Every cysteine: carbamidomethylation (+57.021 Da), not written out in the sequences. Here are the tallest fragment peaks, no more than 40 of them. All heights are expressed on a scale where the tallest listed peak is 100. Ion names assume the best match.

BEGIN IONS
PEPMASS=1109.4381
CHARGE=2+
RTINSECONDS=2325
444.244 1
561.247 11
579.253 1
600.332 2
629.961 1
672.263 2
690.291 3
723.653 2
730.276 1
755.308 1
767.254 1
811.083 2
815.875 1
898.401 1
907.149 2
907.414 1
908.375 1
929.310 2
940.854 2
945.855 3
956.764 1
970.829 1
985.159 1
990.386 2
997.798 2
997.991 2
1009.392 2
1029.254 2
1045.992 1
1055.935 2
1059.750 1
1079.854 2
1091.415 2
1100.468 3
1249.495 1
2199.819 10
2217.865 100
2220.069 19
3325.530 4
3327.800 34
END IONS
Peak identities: {"y4+": 561.247, "b6+": 600.332, "y5+": 690.291, "b9-NH3+": 990.386, "y16++": 1009.392, "b11-H2O+": 1249.495, "precursor+": 2217.865}
Interpretation: ISQIGTSCCEMCTEPECR - 60%; anything else - 40%

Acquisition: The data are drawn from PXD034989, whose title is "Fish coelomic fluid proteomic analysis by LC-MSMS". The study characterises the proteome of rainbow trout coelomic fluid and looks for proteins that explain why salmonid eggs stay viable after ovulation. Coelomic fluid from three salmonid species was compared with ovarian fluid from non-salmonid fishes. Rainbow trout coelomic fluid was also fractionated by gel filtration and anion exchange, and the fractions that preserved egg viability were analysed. Whole fluids stacked on NuPAGE gel and in-gel trypsin digested; HPLC fractions digested in solution. nanoLC on Aurora C18 column with 120 min (fluids) or 40 min (fractions) gradient, timsTOF Pro PASEF DDA. The protein sample was treated with trypsin for digestion. The instrument used was timsTOF Pro.